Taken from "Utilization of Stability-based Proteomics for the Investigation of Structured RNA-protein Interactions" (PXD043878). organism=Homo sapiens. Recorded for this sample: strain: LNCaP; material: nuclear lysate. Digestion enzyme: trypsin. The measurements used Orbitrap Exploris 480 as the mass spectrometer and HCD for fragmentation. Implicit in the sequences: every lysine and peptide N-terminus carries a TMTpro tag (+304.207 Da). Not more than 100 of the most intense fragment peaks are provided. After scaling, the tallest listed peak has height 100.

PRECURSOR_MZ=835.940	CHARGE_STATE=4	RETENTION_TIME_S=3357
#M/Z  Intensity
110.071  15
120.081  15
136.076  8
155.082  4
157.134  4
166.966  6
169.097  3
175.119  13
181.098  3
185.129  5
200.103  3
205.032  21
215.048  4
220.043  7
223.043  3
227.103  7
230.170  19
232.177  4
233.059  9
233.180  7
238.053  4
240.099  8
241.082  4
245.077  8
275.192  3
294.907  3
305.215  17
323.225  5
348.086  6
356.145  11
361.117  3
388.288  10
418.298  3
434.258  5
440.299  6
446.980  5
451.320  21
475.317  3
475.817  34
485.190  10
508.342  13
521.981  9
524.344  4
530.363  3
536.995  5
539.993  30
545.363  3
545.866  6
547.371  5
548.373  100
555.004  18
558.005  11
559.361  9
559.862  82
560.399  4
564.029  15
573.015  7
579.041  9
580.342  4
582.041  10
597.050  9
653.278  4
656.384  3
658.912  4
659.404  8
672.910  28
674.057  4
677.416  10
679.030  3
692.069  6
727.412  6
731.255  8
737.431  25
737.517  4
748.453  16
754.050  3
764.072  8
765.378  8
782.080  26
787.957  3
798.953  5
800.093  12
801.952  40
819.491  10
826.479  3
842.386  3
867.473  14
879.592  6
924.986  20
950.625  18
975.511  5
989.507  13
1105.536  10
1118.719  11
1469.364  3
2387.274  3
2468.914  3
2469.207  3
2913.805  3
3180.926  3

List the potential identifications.
KAAAPAPEEEMDECEQALAAEPK
Estimated confidence: 99%

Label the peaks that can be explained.
  157.134 internal AL-CO
  169.097 internal AP
  185.129 internal AL
  200.103 internal QA
  215.048 internal EC-H2O
  227.103 internal PE
  233.059 internal EC
  245.077 internal DE
  305.215 intact tag
  348.086 internal DEC
  356.145 internal PEE
  361.117 internal CEQ
  440.299 b3++
  451.320 y1
  475.817 b4++
  485.190 internal PEEE
  524.344 b5++
  530.363 y2-H2O
  548.373 y2
  559.862 b6++
  653.278 internal PAPEEE
  659.404 y3-H2O
  672.910 b8++
  677.416 y3
  731.255 internal PEEEMD
  737.431 b9++
  737.517 b1
  748.453 y4
  801.952 b10++
  819.491 y5
  867.473 b11++
  879.592 b3
  924.986 b12++
  950.625 b4
  989.507 b13++
  1105.536 b15++
  1118.719 b6

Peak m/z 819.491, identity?
The ion y5 gives the peak at m/z 819.491; it corresponds to the last 5 residues (AAEPK), charge 1+.

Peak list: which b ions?
b1, b3, b4, b5, b6, b8, b9, b10, b11, b12, b13 and b15.

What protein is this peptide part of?
Elongation factor 1-gamma (EEF1G, P26641), residues 253 to 275.